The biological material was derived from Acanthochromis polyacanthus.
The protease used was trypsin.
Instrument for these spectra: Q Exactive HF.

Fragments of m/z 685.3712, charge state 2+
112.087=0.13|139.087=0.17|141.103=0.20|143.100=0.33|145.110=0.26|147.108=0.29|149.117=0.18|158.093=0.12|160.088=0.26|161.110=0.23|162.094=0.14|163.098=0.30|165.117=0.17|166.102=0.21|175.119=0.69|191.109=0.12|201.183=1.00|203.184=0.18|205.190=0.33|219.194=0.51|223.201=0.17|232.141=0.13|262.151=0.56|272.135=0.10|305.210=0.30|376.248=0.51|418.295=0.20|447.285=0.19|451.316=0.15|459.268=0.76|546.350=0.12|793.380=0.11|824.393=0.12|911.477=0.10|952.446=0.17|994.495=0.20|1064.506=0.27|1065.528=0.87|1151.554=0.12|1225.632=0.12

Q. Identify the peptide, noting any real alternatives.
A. (itraq8)-AAVSYDGLNR 99%

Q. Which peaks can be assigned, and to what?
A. 459.27 (y(4)); 175.12 (y(1)); 376.25 (b(1)); 305.21 (whole tag); 994.50 (y(9)); 447.29 (b(2)); 112.09 (immonium R-NH3); 824.39 (y(7)); 158.09 (y(1)-NH3); 546.35 (b(3)); 272.14 (y(2)-NH3); 911.48 (b(6))

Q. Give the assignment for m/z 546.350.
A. That peak, m/z 546.350, is b(3): the first 3 residues (AAV), charge 1+.